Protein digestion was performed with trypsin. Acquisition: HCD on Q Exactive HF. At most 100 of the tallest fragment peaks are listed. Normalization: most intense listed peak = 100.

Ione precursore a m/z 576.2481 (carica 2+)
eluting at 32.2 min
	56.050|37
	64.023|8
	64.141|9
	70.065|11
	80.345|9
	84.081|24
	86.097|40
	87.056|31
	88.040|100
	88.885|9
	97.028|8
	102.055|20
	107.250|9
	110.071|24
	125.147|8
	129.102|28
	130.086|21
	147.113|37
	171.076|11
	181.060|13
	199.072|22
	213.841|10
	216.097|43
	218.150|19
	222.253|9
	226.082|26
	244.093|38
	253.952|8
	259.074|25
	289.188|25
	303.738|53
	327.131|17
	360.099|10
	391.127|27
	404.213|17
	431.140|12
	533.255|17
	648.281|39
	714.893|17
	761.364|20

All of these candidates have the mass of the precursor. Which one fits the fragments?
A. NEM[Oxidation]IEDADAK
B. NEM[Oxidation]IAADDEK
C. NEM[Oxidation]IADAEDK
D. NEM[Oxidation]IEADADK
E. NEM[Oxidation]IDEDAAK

NEM[Oxidation]IDEDAAK, labeled E.

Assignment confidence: very strong, 99%
Annotated peaks: 147.113 [y1], 218.150 [y2], 289.188 [y3], 404.213 [y4], 533.255 [y5], 648.281 [y6], 761.364 [y7], 244.093 [b2], 391.127 [b3], 129.102 [y1-18], 130.086 [y1-17], 226.082 [b2-18], 327.131 [b3-64], 87.056 [a1], 216.097 [a2], 431.140 [internal-DEDA], 84.081 [imm(K-17)], 86.097 [imm(L/I)], 88.040 [imm(D)], 102.055 [imm(E)]